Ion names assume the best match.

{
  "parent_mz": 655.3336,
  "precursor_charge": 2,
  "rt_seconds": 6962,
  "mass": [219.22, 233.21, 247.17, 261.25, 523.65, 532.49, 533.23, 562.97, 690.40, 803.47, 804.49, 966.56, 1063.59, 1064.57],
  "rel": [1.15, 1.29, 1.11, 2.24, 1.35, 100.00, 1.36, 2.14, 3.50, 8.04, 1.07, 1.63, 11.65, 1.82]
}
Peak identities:
  261.25 y3
  690.40 y6
  803.47 y7
  966.56 y8
  1063.59 y9
  532.49 y9++
  247.17 b2
  219.22 a2
  804.49 y7 M+1
  1064.57 y9 M+1
Sequence: FVPYLNWEGGK (99%)
Mass error: +1.8 ppm
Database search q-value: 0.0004
Source protein: McpB (mcpB, Q6URI6)
Protein's organism: Bdellovibrio bacteriovorus
Observed mass: 1308.653 Da

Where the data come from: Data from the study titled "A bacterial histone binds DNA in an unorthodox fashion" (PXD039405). Recorded for this sample: organism: Bdellovibrio bacteriovorus; material: cells; extract: sucrose gradient top fraction (soluble cytosolic proteins); method: LTQ Orbitrap Velos, CID, 120 min stepped gradient. Digestion enzyme: trypsin. The data were collected using CID fragmentation. The fragment scans are low resolution (about ±0.5 m/z).